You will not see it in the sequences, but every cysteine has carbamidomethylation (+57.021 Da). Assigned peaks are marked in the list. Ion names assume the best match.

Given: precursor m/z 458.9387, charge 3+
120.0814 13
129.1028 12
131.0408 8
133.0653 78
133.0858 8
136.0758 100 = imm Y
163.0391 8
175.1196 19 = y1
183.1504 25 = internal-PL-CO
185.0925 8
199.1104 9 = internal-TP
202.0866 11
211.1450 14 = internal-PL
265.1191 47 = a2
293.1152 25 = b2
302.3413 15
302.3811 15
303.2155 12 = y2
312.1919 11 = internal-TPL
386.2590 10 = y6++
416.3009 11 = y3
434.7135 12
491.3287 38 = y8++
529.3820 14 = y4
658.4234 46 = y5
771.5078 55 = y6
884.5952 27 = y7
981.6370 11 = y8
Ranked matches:
- YETPLIELLKR [high, 99%]
Formula: C64H107N15O18
Mass error: +1.8 ppm
Share of listed intensity explained: 71%
Backbone bonds with an ion: 9 of 10
Source protein: [Pyruvate dehydrogenase (acetyl-transferring)] kinase 2, mitochondrial (PKP2, P53170)
Protein positions: 426-436
Protein's organism: Saccharomyces cerevisiae
Order not shown by the fragments: Y1-E2

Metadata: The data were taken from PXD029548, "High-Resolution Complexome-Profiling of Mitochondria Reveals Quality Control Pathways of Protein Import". Derived from Saccharomyces cerevisiae. The proteins underwent trypsin digestion. Instrument | Orbitrap Exploris 480.